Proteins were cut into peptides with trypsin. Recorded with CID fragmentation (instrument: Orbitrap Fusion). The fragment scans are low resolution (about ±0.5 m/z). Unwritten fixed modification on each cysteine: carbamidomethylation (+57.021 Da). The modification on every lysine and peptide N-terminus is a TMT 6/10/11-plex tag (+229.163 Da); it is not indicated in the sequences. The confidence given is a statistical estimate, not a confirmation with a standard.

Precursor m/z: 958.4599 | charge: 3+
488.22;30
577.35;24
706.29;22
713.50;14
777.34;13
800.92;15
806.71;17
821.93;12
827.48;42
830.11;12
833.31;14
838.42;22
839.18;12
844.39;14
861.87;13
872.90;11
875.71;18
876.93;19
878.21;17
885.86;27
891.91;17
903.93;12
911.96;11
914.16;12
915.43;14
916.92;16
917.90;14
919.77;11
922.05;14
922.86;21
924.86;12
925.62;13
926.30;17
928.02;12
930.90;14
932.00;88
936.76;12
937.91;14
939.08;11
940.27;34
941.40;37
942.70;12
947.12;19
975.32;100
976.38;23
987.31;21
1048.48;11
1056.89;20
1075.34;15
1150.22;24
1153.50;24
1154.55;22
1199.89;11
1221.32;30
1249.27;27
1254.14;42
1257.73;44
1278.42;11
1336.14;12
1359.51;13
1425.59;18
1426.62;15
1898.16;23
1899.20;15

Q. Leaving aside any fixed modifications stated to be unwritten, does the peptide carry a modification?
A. No, there is none to report.

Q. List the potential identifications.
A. FYFNGEYAGFDETQPTAESGGK - high

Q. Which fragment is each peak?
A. 577.35 = y4, 706.29 = y5, 777.34 = y6, 878.21 = y7, 975.32 = y8, 488.22 = y8++, 987.31 = b6, 1150.22 = b7, 1278.42 = b9, 1425.59 = b10, 885.86 = b13++, 876.93 = b13-H2O++, 1075.34 = b17-H2O++, 941.40 = b14-H2O++ or b14-NH3++, 1221.32 = b8 or b20++, 1249.27 = y21++ or b21++, 976.38 = y8 isotope, 1426.62 = b10 isotope

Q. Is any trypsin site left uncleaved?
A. It has none.

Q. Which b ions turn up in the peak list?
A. b6, b7, b9, b10 and b13.